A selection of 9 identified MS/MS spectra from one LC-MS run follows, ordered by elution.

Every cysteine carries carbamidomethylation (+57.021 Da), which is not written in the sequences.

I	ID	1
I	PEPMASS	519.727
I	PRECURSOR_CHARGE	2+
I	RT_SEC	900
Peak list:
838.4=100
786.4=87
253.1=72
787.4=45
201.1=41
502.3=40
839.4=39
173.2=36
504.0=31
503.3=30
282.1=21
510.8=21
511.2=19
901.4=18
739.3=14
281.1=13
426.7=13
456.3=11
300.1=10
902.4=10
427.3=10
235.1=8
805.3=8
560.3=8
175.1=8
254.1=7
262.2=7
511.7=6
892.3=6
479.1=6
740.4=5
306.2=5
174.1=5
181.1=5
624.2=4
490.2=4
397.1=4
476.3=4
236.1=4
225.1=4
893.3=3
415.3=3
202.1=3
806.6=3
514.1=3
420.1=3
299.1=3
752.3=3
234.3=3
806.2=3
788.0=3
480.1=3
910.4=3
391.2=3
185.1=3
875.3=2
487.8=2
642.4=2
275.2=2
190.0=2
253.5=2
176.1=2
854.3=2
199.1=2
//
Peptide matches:
1) HDPEYYSK (almost certain)
Molecular formula: C47H63N11O16
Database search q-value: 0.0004
Protein match: coproporphyrinogen oxidase (AB1Y20_003871, A0AB34J8I0)
Protein's organism: Prymnesium parvum
Matched peaks:
  225.1 a2
  234.3 y2
  235.1 b2-H2O
  253.1 b2
  281.1 y4^2
  397.1 y3
  479.1 b4
  510.8 prec-H2O^2
  560.3 y4
  624.2 b5-H2O
  642.4 b5
  786.4 y6
  787.4 y6 iso1
  805.3 b6
  806.2 b6 iso1
  892.3 b7
  893.3 b7 iso1
  901.4 y7
  902.4 y7 iso1

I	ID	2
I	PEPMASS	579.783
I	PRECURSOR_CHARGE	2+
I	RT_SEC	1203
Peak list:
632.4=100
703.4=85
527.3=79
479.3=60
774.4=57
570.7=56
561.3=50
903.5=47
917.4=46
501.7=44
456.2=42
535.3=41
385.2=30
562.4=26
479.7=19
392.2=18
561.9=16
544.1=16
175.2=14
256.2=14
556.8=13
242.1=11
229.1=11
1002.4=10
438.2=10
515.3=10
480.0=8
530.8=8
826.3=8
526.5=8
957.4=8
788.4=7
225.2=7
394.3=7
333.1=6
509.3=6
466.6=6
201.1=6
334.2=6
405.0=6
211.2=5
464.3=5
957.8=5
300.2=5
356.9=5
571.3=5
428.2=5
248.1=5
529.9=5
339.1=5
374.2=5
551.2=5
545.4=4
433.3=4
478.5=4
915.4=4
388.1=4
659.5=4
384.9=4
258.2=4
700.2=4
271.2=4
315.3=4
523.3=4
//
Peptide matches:
1) LQEEAEAGSPK (highly likely)
Molecular formula: C48H79N13O20
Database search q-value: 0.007
Protein match: T-complex protein 1 subunit zeta (AB1Y20_017140, A0AB34I864)
Protein's organism: Prymnesium parvum
Matched peaks:
  225.2 b2-NH3
  242.1 b2
  388.1 y4
  523.3 y10^2
  570.7 prec-H2O^2
  659.5 y7
  700.2 b6
  788.4 y8
  915.4 b9
  917.4 y9

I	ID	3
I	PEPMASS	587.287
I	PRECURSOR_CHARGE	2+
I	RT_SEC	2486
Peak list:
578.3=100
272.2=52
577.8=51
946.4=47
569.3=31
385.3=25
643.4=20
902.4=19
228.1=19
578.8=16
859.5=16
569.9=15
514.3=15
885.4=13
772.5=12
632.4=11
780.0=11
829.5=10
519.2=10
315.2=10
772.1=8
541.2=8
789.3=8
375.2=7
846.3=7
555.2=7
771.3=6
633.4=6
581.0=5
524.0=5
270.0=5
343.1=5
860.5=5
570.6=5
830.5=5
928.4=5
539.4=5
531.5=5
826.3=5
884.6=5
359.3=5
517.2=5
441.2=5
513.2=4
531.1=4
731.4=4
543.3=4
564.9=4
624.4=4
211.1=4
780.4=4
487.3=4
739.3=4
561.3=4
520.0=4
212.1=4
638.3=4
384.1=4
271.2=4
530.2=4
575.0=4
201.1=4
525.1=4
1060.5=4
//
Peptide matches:
1) LNSSEEELPR (almost certain)
Molecular formula: C48H80N14O20
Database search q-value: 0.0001
Protein match: Transaldolase (AB1Y20_023295, A0AB34JFS8)
Protein's organism: Prymnesium parvum
Matched peaks:
  211.1 b2-NH3
  228.1 b2
  272.2 y2
  315.2 b3
  385.3 y3
  513.2 b5-H2O
  514.3 y4
  578.3 prec-H2O^2
  643.4 y5
  771.3 b7-H2O
  772.5 y6
  789.3 b7
  859.5 y7
  860.5 y7 iso1
  885.4 b8-NH3
  902.4 b8
  928.4 y8-H2O
  946.4 y8
  1060.5 y9

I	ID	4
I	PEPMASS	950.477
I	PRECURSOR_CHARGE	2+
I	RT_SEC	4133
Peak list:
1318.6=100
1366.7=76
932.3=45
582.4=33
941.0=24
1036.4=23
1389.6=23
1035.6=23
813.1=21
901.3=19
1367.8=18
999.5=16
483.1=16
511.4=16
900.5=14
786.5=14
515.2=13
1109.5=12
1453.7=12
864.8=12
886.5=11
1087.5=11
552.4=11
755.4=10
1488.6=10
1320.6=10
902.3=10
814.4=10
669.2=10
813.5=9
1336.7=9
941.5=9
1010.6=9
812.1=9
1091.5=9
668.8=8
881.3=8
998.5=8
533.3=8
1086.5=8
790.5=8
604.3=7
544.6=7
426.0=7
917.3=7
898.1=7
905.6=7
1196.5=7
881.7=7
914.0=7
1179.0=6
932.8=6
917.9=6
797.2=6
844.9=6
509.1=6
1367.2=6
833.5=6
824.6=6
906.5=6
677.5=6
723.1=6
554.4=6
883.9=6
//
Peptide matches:
1) AAAVVVAPGGASYNPEEAAR (highly likely)
Molecular formula: C82H130N24O28
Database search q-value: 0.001
Protein match: Ribosome biogenesis protein NOP53 (AB1Y20_019794, A0AB34JS24)
Protein's organism: Prymnesium parvum
Matched peaks:
  511.4 b6
  582.4 b7
  786.5 y7
  941.5 prec-H2O^2
  1036.4 y9
  1318.6 y13
  1389.6 y14
  1488.6 y15

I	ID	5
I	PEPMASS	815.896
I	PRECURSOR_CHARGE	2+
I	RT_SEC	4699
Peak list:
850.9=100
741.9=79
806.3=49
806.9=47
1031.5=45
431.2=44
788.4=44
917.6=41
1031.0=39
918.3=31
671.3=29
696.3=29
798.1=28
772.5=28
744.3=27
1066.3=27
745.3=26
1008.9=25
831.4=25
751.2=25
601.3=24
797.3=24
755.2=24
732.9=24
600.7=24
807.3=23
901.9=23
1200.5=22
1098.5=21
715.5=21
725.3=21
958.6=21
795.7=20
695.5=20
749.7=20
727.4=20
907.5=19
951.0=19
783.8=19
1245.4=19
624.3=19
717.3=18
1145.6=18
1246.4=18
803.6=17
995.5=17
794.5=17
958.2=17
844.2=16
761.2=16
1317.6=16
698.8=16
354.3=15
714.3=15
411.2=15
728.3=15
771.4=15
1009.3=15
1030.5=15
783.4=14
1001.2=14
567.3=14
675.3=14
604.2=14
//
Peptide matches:
1) AGGQATDLEAELQEAK (highly likely)
Molecular formula: C67H111N19O28
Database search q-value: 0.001
Protein match: EF-hand domain-containing protein (AB1Y20_008747, A0AB34IRD5)
Protein's organism: Prymnesium parvum
Matched peaks:
  601.3 b7
  714.3 b8
  717.3 y6
  771.4 y7-NH3 or y15-H2O^2
  788.4 y7
  806.9 prec-H2O^2
  917.6 y8
  1031.0 y9
  1145.6 y10
  1317.6 y12

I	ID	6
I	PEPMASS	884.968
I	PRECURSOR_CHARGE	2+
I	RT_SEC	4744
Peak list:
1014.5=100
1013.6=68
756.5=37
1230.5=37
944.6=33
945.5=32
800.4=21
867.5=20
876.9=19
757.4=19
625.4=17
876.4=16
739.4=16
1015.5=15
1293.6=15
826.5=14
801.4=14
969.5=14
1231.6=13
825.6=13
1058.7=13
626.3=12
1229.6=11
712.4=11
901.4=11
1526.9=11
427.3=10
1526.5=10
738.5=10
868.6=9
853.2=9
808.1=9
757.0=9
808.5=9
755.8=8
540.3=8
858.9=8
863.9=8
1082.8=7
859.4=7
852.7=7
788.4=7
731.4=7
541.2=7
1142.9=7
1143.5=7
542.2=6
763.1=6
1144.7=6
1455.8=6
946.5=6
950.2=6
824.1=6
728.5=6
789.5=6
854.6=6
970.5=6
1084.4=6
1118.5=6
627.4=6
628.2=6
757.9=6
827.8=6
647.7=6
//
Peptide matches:
1) LIEAISEPGAGDTSLAPK (highly likely)
Molecular formula: C77H129N19O28
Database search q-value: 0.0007
Protein match: U-box domain-containing protein (AB1Y20_009390, A0AB34K1B0)
Protein's organism: Prymnesium parvum
Matched peaks:
  427.3 b4
  540.3 b5
  728.5 a7
  731.4 y7
  738.5 b7-H2O
  756.5 b7
  788.4 y8
  825.6 a8
  859.4 y9
  1013.6 y11
  1229.6 y13

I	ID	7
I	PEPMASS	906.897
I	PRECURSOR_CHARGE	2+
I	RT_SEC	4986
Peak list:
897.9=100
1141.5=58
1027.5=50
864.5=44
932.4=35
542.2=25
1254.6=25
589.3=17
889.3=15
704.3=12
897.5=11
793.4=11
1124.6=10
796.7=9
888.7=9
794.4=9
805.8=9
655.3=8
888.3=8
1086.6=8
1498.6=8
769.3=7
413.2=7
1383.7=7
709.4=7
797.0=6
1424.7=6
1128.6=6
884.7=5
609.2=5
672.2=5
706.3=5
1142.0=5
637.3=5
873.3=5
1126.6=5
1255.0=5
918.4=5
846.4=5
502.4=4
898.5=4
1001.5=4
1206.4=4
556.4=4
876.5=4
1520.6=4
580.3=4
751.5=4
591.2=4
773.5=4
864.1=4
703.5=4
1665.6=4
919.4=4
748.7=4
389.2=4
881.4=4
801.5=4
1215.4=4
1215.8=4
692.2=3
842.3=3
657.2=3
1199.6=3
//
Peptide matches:
1) QGEDELNYCDSLLEK (almost certain)
Molecular formula: C75H117N19O31S
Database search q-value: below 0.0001
Protein match: Uncharacterized protein (AB1Y20_014378, A0AB34IGV5)
Protein's organism: Prymnesium parvum
Matched peaks:
  389.2 y3
  413.2 b4-NH3
  502.4 y4
  542.2 b5-NH3
  589.3 y5
  655.3 b6-NH3
  672.2 b6
  704.3 y6
  769.3 b7-NH3
  805.8 y13-H2O^2 or y13-NH3^2
  846.4 y7-H2O
  864.5 y7
  897.9 prec-H2O^2
  932.4 b8-NH3
  1027.5 y8
  1124.6 y9-NH3
  1141.5 y9
  1206.4 b10-H2O
  1254.6 y10
  1383.7 y11
  1424.7 b12
  1498.6 y12
  1520.6 b13-NH3

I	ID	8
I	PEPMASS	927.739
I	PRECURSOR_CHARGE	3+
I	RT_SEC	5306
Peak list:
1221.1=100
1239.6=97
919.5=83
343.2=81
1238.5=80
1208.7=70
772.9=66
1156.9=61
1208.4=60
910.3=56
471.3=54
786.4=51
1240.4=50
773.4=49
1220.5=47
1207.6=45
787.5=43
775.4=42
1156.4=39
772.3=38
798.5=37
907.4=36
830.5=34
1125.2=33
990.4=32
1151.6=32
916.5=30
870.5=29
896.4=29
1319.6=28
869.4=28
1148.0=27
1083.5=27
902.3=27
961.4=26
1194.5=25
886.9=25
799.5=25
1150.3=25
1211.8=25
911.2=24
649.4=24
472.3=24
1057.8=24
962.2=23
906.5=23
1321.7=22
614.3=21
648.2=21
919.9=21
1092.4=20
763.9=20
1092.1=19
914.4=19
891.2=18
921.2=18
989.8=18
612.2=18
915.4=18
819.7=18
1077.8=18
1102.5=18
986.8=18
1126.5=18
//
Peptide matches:
1) THDGNSYWYNPQTDTSQWEKPAGV (highly likely)
Molecular formula: C123H169N33O42
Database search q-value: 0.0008
Protein match: WW domain-containing protein (AB1Y20_014088, A0AB34IHF2)
Protein's organism: Prymnesium parvum
Matched peaks:
  343.2 y4
  471.3 y5
  612.2 b6
  772.3 y14^2
  775.4 b7
  786.4 y7
  891.2 b15^2
  896.4 y8-H2O
  914.4 y8
  961.4 b8
  1102.5 y10
  1156.4 b19^2
  1220.5 b20^2 or b10-H2O
  1238.5 b10

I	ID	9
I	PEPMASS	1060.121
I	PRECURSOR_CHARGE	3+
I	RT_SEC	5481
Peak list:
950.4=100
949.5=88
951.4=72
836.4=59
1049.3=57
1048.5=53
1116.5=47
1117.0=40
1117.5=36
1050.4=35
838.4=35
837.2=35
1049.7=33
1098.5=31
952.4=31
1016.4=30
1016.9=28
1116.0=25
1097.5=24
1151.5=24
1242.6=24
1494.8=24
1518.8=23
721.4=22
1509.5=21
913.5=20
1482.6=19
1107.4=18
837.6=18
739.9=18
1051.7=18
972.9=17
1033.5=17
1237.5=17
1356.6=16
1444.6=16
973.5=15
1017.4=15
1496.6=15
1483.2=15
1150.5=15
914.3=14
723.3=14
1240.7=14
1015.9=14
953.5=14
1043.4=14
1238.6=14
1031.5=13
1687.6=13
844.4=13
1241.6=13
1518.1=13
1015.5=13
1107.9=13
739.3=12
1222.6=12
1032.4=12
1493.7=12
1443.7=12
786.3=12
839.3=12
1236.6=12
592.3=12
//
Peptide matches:
1) AGACSTCAGIVTSGTVDQSDGSFLDEDQMAK (highly likely)
Molecular formula: C127H204N36O53S3
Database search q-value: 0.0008
Protein match: Ferredoxin (AB1Y20_021597, A0AB34JKM0)
Protein's organism: Prymnesium parvum
Matched peaks:
  592.3 y5
  721.4 y6
  836.4 y7 or b9
  949.5 y8 or b10
  1015.5 y19^2
  1048.5 b11
  1222.6 y11-H2O
  1236.6 b13
  1240.7 y11
  1241.6 y11 iso1
  1493.7 b16

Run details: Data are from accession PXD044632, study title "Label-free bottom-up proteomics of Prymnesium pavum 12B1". Source organism: Prymnesium parvum. Protein digestion was performed with trypsin. MS2 spectra: CID, acquired on Orbitrap Fusion. Expect fragment mass errors of up to 0.5 m/z.